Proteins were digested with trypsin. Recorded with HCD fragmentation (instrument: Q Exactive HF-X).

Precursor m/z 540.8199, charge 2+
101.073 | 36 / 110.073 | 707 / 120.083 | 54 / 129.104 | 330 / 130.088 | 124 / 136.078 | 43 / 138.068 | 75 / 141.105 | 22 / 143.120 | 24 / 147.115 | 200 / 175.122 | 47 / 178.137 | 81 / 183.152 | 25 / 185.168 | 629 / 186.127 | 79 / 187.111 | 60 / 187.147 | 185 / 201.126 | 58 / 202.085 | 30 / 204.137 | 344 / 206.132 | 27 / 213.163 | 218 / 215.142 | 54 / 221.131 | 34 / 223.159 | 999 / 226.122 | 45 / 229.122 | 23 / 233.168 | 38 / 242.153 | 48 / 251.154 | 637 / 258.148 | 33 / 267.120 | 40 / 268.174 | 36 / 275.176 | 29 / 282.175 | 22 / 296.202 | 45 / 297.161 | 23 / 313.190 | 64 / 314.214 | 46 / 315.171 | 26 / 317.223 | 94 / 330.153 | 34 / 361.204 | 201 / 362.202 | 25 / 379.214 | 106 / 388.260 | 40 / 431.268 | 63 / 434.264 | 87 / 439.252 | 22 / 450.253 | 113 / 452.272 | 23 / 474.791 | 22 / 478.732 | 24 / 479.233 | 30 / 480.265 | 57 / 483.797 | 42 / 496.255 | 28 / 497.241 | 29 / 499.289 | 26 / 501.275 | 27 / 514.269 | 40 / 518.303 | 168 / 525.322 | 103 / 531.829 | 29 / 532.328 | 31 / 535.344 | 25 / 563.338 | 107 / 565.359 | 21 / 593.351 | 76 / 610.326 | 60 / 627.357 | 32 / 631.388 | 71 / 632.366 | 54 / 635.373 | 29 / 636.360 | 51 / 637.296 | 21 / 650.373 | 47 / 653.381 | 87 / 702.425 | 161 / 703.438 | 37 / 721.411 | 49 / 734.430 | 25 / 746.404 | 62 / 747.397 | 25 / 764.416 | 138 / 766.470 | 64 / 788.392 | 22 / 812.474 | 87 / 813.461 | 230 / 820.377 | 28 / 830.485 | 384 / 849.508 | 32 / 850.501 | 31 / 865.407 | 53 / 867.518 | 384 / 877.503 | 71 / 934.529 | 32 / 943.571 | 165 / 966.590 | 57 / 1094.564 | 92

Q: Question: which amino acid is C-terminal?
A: K = lysine.

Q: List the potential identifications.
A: HIQAISNLGK
Probability correct: 99%

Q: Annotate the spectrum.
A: 101.073 Imm-Q, 110.073 Imm-H, 129.104 y1-H2O, 130.088 y1-NH3, 147.115 y1, 186.127 y2-H2O, 187.111 y2-NH3, 201.126 IS internal, 202.085 SN internal, 204.137 y2, 223.159 a2, 242.153 IQ internal, 251.154 b2, 282.175 b5^2, 297.161 ISN-H2O internal, 313.190 IQA internal, 315.171 ISN internal, 317.223 y3, 361.204 b3-H2O, 379.214 b3, 431.268 y4, 439.252 b8^2, 450.253 b4, 501.275 y5-NH3, 518.303 y5, 535.344 a5, 563.338 b5, 631.388 y6, 632.366 b6-H2O, 650.373 b6, 702.425 y7, 746.404 b7-H2O, 764.416 b7, 812.474 y8-H2O, 813.461 y8-NH3, 830.485 y8, 849.508 a8, 877.503 b8, 934.529 b9, 943.571 y9
Probably mixed in: IVTIQHLQK/2 at m/z 540.34, with 213.163 b2, 275.176 y2, 314.214 b3, 388.260 y3, 525.322 y4, 653.381 y5, 766.470 y6, 867.518 y7, 966.590 y8